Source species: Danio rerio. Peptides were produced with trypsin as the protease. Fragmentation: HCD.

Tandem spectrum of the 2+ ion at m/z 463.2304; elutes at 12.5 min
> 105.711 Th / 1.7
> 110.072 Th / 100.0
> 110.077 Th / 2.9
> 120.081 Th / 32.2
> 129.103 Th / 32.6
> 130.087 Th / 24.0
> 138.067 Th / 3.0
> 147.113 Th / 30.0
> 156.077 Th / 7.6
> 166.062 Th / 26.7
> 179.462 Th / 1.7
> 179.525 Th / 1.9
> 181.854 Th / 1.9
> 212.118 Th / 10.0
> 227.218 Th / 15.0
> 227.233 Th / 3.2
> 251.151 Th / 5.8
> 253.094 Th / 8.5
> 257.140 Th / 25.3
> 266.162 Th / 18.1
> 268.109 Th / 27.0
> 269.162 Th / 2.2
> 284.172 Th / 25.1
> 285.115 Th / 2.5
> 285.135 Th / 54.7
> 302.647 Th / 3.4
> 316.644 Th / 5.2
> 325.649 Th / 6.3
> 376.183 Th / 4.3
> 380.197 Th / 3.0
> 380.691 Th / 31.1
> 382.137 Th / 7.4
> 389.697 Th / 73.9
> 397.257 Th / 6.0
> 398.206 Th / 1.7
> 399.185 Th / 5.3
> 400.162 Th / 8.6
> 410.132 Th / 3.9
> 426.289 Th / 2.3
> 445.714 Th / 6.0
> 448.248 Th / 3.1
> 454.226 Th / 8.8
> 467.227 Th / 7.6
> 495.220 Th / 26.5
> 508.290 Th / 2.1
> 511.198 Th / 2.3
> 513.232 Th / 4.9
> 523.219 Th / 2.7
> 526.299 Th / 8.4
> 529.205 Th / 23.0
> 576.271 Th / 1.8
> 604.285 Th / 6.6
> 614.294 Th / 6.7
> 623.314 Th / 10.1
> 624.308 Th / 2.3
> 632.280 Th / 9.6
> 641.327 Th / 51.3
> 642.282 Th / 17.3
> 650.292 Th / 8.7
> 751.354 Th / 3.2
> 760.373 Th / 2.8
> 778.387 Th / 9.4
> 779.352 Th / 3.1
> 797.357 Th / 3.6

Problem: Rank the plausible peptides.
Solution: FHN(+0.98)EIHK, very high

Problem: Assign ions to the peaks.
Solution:
110.072	H immonium
389.697	y6 2+
285.135	b2
641.327	y5
129.103	y1-H2O
120.081	F immonium
380.691	y6-H2O 2+
147.113	y1
495.220	HN(+0.98)EI internal
257.140	a2
284.172	y2
130.087	y1-NH3
529.205	b4
266.162	y2-H2O
623.314	y5-H2O
778.387	y6
454.226	p-H2O 2+
400.162	b3
253.094	HN(+0.98) internal
526.299	y4
382.137	HN(+0.98)E internal
397.257	y3
251.151	IH internal
751.354	a6
779.352	b6
380.197	EIH internal
760.373	y6-H2O
511.198	b4-H2O
508.290	y4-H2O